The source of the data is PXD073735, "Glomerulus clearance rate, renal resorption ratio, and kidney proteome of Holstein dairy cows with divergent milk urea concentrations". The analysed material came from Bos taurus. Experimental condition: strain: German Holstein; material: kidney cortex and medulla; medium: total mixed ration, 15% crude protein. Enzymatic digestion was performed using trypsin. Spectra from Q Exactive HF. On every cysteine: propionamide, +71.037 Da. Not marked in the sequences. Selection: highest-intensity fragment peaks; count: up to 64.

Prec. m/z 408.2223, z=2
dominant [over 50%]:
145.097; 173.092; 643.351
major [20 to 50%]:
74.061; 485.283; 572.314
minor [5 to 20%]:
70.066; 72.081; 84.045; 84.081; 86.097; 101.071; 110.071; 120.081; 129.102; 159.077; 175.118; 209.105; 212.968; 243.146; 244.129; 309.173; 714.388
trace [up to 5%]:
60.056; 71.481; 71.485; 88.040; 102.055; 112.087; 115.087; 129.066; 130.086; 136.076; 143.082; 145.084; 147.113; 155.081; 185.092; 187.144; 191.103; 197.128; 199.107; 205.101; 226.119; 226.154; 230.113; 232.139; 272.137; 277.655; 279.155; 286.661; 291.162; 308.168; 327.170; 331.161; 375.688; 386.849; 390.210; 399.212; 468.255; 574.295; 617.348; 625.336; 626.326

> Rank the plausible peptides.
- TAASPNVR (98%)

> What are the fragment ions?
175.118 -> y1, 485.283 -> y4, 243.146 -> y4(2+), 572.314 -> y5, 286.661 -> y5(2+), 643.351 -> y6, 714.388 -> y7, 173.092 -> b2, 244.129 -> b3, 331.161 -> b4, 468.255 -> y4-NH3, 277.655 -> y5-H2O(2+), 625.336 -> y6-H2O, 626.326 -> y6-NH3, 155.081 -> b2-H2O, 226.119 -> b3-H2O, 74.061 -> a1, 145.097 -> a2, 399.212 -> precursor-H2O(2+), 115.087 -> internal AA-CO, 143.082 -> internal AA, 159.077 -> internal AS, 185.092 -> internal SP, 230.113 -> internal AAS, 70.066 -> immonium P, 72.081 -> immonium V, 112.087 -> immonium R-NH3